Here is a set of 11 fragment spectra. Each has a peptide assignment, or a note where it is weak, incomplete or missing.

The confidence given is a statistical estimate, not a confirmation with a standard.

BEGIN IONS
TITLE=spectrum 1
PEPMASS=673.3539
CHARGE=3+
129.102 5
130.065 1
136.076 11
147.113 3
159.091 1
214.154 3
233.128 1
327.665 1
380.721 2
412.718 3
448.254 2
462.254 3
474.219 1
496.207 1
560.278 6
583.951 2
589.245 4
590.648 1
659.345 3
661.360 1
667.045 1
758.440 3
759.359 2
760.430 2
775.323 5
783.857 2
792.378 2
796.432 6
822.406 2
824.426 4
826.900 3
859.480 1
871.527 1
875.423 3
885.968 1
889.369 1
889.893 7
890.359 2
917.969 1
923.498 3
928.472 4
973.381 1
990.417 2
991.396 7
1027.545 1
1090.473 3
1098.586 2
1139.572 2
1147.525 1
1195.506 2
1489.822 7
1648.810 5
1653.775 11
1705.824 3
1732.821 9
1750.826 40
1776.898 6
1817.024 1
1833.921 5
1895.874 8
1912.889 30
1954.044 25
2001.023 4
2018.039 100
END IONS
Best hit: unassigned

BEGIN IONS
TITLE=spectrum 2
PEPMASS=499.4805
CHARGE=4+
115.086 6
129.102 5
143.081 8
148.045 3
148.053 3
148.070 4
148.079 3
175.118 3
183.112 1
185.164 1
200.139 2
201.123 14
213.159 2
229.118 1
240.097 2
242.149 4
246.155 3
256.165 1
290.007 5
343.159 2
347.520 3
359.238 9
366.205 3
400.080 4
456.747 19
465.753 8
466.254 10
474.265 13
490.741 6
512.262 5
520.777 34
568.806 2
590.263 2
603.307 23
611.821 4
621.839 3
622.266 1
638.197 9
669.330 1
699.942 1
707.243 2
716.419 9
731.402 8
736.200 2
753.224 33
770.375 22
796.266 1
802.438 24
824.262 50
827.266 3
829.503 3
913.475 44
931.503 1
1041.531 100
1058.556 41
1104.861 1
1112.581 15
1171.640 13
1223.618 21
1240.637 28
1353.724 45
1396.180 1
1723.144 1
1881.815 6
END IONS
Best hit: LNDLEDALQQAKEDLAR with an iron(III) ion in place of three protons (+52.911 Da); the site is not settled
Assignment confidence: 90%
Taxon: Homo sapiens
Fragment matches: 175.118 is y1, 246.155 is y2, 359.238 is y3, 474.265 is y4, 603.307 is y5, 731.402 is y6, 366.205 is y6++, 802.438 is y7, 465.753 is y8++, 1058.556 is y9, 1171.640 is y10, 621.839 is y11++, 1881.815 is y16, 343.159 is b3, 638.197 is b5, 753.224 is b6, 824.262 is b7, 913.475 is y8-NH3, 456.747 is y8-H2O++, 1041.531 is y9-NH3, 520.777 is y9-H2O++, 736.200 is b6-NH3, 200.139 is a2, 796.266 is a7, 201.123 is internal-DL-CO, 229.118 is internal-DL, 242.149 is internal-LQ

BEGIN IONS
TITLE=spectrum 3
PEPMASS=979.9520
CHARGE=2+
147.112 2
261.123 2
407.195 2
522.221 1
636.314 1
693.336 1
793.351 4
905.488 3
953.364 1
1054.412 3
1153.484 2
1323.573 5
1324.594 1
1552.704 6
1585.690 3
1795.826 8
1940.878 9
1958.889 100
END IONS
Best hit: YPIE[Dehydrated]HGIITNW[Oxidation]DDMEK
Assignment confidence: 40%
Fragment matches: 147.112 is y1, 407.195 is y3, 522.221 is y4, 953.364 is y7, 1054.412 is y8, 1585.690 is y13, 793.351 is y13++, 1795.826 is y15, 261.123 is b2, 905.488 is b8, 1552.704 is b13, 1958.889 is p

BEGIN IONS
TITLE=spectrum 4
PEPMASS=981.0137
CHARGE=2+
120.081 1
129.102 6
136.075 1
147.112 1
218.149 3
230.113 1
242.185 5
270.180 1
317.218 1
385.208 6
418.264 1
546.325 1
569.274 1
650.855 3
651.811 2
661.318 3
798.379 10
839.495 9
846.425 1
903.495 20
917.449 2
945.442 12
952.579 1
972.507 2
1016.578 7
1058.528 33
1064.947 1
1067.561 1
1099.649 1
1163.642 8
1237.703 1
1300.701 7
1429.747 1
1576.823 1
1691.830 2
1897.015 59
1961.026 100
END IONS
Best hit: [Carbamidomethyl]-VLDFEHFLPM[Oxidation]LQTVAK
Assignment confidence: 70%
Fragment matches: 147.112 is y1, 218.149 is y2, 317.218 is y3, 418.264 is y4, 546.325 is y5, 903.495 is y8, 1016.578 is y9, 1163.642 is y10, 1300.701 is y11, 650.855 is y11++, 1429.747 is y12, 1576.823 is y13, 1691.830 is y14, 846.425 is y14++, 270.180 is b2, 385.208 is b3, 661.318 is b5, 798.379 is b6, 945.442 is b7, 1058.528 is b8, 651.811 is b10++, 839.495 is y8-CH4SO, 952.579 is y9-CH4SO, 1099.649 is y10-CH4SO, 129.102 is a1, 242.185 is a2, 917.449 is a7, 1961.026 is p, 230.113 is internal-QT, 120.081 is imm F

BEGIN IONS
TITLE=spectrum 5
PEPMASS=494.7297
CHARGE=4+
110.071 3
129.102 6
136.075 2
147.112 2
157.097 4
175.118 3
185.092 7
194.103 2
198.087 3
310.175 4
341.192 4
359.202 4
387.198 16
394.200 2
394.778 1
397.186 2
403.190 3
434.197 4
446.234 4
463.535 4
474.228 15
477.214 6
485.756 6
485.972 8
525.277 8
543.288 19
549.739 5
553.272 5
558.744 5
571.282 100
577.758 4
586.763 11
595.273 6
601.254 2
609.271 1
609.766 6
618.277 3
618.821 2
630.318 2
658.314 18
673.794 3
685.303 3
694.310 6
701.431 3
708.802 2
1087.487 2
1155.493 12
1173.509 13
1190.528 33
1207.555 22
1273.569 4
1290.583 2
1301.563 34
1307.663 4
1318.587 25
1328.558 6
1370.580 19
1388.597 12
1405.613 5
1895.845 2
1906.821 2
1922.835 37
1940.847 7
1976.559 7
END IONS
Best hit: QSLGHGQHGSGSGQSPSPS[Formyl]R
Assignment confidence: 15%
Also possible: QSLGHGQHGSGSGQSPS[Formyl]PSR 10%; QSLGHGQHGSGS[Formyl]GQSPSPSR 5%; QSLGHGQHGS[Formyl]GSGQSPSPSR 5%
Same sequence; the site is what is uncertain.
Fragment matches, taking the likeliest candidate: 175.118 is y1, 387.198 is y3, 194.103 is y3++, 474.228 is y4, 571.282 is y5, 658.314 is y6, 1190.528 is b13, 1318.587 is b14, 1405.613 is b15, 553.272 is y5-H2O, 198.087 is b2-H2O, 558.744 is b12-NH3++, 1173.509 is b13-NH3, 586.763 is b13-H2O++, 1301.563 is b14-NH3, 1388.597 is b15-NH3, 694.310 is b15-H2O++, 1290.583 is a14, 157.097 is internal-SP-CO, 185.092 is internal-SP, 110.071 is imm H

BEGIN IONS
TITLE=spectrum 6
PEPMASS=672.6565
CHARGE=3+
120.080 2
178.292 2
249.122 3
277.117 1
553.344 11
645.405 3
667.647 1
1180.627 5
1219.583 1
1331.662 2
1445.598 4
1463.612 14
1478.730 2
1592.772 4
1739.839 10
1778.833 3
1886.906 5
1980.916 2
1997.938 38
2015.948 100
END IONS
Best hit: EFFNFLPLSSQDPAPIR plus a calcium ion in place of two protons (+37.947 Da), site not determined
Assignment confidence: 40%
Fragment matches: 553.344 is y5, 1331.662 is y12, 1478.730 is y13, 1592.772 is y14, 1739.839 is y15, 1886.906 is y16, 277.117 is b2, 1463.612 is b12, 1445.598 is b12-H2O, 249.122 is a2, 2015.948 is p, 120.080 is imm F

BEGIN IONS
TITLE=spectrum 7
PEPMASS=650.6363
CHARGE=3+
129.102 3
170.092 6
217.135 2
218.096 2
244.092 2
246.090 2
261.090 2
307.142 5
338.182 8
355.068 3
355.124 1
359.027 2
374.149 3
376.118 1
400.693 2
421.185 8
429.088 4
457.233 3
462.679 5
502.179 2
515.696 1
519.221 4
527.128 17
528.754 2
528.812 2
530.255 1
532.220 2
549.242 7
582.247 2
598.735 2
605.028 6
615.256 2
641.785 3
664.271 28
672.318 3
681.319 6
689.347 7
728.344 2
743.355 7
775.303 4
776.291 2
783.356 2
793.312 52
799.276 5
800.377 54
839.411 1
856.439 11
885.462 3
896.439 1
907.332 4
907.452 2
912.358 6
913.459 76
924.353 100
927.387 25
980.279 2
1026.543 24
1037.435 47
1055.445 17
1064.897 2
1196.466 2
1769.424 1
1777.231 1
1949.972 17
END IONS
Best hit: KLE[Carbamidomethyl]EDQIIMEDQNC[Carbamidomethyl]K
Assignment confidence: 20%
Also possible: KLEE[Carbamidomethyl]DQIIMEDQNC[Carbamidomethyl]K 20%; KLEED[Carbamidomethyl]QIIMEDQNC[Carbamidomethyl]K 15%; [Carbamidomethyl]-KLEEDQIIMEDQNC[Carbamidomethyl]K 10%
Same sequence; the site is what is uncertain.
Fragment matches, taking the likeliest candidate: 307.142 is y2, 421.185 is y3, 549.242 is y4, 664.271 is y5, 793.312 is y6, 924.353 is y7, 462.679 is y7++, 1037.435 is y8, 519.221 is y8++, 672.318 is b5, 800.377 is b6, 400.693 is b6++, 913.459 is b7, 457.233 is b7++, 1026.543 is b8, 129.102 is y1-H2O, 532.220 is y4-NH3, 775.303 is y6-H2O, 776.291 is y6-NH3, 907.332 is y7-NH3, 783.356 is b6-NH3, 896.439 is b7-NH3, 885.462 is a7, 244.092 is internal-DQ, 261.090 is internal-ME, 376.118 is internal-MED

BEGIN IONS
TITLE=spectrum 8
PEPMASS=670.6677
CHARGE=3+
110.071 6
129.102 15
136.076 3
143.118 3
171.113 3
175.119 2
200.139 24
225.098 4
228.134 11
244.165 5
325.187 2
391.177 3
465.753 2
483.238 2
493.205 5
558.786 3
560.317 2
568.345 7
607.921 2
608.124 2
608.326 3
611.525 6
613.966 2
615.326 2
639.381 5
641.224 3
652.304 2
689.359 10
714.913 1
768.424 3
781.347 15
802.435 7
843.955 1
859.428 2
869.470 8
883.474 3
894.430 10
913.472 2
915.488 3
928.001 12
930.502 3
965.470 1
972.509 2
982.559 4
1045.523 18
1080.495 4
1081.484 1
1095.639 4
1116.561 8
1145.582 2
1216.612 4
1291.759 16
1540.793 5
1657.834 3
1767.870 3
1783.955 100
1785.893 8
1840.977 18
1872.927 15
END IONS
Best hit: HSQAVEELADQLEQT[Formyl]KR
Assignment confidence: 85%
Modifications: formylation on T15
Molecular formula: C83H136N26O32
Taxon: Mus musculus
Fragment matches: 175.119 is y1, 560.317 is y4, 689.359 is y5, 802.435 is y6, 930.502 is y7, 465.753 is y7++, 1045.523 is y8, 1116.561 is y9, 558.786 is y9++, 615.326 is y10++, 1657.834 is y14, 1785.893 is y15, 1872.927 is y16, 225.098 is b2, 652.304 is b6, 781.347 is b7, 391.177 is b7++, 894.430 is b8, 965.470 is b9, 483.238 is b9++, 1080.495 is b10, 913.472 is y7-NH3, 1767.870 is y15-H2O, 110.071 is imm H

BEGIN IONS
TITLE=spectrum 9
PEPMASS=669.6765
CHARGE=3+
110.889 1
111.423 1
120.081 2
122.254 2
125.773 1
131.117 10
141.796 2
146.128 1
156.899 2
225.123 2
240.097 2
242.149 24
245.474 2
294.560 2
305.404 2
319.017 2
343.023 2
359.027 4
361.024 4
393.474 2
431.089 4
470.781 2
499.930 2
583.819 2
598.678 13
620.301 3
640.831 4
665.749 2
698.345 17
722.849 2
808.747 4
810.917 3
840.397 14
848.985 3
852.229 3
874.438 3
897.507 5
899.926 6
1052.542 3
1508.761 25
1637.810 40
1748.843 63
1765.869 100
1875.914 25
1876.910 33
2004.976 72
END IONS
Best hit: LQQELDDLLVDLDH[Carbamidomethyl]QR
Assignment confidence: 25%
Also possible: LQQELDDLLVD[Carbamidomethyl]LDHQR 5%; LQQELDDLLVDLD[Carbamidomethyl]HQR 5%
Same sequence; the site is what is uncertain.
Fragment matches, taking the likeliest candidate: 840.397 is y6, 1052.542 is y8, 640.831 is y10++, 698.345 is y11++, 1508.761 is y12, 1637.810 is y13, 1765.869 is y14, 242.149 is b2, 1748.843 is y14-NH3, 874.438 is y14-H2O++, 1875.914 is y15-H2O, 1876.910 is y15-NH3, 225.123 is b2-NH3

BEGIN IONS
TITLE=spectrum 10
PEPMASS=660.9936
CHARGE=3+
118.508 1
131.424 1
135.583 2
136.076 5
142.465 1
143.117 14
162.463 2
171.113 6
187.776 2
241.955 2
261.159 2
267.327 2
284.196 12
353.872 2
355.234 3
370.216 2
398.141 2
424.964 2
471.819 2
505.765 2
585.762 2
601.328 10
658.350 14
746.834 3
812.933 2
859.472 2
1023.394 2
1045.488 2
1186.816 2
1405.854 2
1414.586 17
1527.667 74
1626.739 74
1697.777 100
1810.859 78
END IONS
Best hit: GILAVLDEAC[Carbamidomethyl]STAGPITDR and a sodium ion in place of a proton (+21.982 Da), position not fixed by the fragments
Assignment confidence: 40%
Fragment matches: 601.328 is y5, 658.350 is y6, 1414.586 is y13, 1527.667 is y14, 1626.739 is y15, 1697.777 is y16, 1810.859 is y17, 171.113 is b2, 284.196 is b3, 355.234 is b4, 143.117 is a2

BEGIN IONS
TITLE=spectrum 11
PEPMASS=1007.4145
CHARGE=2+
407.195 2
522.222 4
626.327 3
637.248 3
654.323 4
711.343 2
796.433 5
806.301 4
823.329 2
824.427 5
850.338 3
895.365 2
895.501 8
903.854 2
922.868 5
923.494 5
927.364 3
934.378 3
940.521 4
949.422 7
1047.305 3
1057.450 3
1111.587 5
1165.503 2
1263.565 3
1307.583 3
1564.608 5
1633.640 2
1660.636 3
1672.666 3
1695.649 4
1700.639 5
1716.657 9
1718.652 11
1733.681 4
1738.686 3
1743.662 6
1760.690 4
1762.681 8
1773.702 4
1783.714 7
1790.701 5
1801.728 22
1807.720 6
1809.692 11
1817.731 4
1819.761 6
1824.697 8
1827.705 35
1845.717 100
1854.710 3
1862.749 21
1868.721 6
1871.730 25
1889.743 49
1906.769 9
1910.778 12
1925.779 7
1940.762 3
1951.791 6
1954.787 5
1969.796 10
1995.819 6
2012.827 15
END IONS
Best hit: unassigned

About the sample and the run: The origin of the sample is Mus musculus. Short-term expanded CD4+ T cells were lysed in n-dodecyl-β-maltoside buffer. Affinity purification was on Strep-Tactin beads with D-biotin elution, then tryptic digestion. Analysis was on an Orbitrap Fusion Lumos using DDA HCD for the spectral library and SWATH-MS for quantification. Proteins were digested with trypsin. Spectra from Orbitrap Fusion Lumos. Where isotope peaks gave a fragment's charge, it was converted to its singly charged m/z.